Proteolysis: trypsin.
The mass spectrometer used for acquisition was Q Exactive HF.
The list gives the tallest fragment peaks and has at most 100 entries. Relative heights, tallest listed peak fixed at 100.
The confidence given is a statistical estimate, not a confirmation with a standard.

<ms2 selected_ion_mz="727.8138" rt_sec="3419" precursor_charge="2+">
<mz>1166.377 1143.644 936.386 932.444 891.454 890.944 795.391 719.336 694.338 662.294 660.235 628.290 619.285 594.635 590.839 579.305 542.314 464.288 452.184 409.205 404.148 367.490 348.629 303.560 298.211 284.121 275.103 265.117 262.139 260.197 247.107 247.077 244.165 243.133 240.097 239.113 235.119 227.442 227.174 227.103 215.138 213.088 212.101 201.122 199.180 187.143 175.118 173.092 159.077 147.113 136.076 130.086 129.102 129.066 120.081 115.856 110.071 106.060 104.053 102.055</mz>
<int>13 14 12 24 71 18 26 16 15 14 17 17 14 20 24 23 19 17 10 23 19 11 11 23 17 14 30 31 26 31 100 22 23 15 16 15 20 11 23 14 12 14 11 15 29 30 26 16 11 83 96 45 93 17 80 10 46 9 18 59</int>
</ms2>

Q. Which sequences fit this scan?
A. MDFEHTDN[Deamidated]GFLK
Assignment confidence: very strong

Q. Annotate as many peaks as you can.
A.
  102.055 E immonium
  104.053 M immonium
  110.071 H immonium
  120.081 F immonium
  129.102 y1-H2O
  130.086 y1-NH3
  147.113 y1
  247.077 b2
  260.197 y2
  464.288 y4
  579.305 y5
  660.235 b5
  662.294 y11^2
  694.338 y6
  795.391 y7
  932.444 y8

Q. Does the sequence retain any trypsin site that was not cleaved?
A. Missed sites: 0.

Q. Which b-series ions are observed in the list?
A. b2 and b5.

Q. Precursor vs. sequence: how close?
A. m/z calculated: 727.8165. Resulting error: -3.7 ppm.

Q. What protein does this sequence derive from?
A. Acyl-coenzyme A oxidase (ACOX2, A0AAA9TCA5), residues 246 to 257.